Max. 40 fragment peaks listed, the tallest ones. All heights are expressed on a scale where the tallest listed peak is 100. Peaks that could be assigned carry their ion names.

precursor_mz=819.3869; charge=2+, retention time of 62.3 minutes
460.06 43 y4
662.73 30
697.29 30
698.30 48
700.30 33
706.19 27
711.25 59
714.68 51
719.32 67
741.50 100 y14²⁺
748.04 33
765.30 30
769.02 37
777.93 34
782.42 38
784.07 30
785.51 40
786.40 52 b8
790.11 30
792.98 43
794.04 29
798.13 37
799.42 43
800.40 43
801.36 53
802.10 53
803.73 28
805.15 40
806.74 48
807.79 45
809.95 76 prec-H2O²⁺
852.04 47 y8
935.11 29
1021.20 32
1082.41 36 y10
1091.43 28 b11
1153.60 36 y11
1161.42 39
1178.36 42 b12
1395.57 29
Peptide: GVLSQAMVMCASSPEK - moderate
Precursor neutral mass: 1636.759 Da

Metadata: Protease: trypsin. Ions fragmented via CID. Fragment m/z values are accurate only to about 0.5.